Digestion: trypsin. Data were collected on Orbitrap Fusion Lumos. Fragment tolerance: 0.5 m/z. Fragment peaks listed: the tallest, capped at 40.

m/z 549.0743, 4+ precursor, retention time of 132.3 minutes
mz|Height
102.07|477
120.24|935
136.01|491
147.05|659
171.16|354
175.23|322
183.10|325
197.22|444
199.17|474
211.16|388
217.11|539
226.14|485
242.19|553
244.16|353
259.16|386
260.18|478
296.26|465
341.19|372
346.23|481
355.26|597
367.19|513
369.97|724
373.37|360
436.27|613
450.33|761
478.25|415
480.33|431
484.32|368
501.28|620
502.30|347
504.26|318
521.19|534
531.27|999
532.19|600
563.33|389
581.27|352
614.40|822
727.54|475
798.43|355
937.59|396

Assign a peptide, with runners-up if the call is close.
1) LPVVATLNELSEEALIQILK [0.99]

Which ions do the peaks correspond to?
* 147.05 = y_1
* 260.18 = y_2
* 373.37 = y_3
* 501.28 = y_4
* 614.40 = y_5
* 727.54 = y_6
* 798.43 = y_7
* 211.16 = b_2
* 480.33 = b_5
* 581.27 = b_6
* 937.59 = b_9
* 242.19 = y_2-H2O
* 355.26 = y_3-H2O
* 183.10 = a_2

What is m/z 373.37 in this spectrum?
Assignment for m/z 373.37: y_3, i.e. the last 3 residues (ILK), charge 1+.

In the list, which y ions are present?
y1, y2, y3, y4, y5, y6 and y7.

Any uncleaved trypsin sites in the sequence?
None.

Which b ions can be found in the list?
b2, b5, b6 and b9.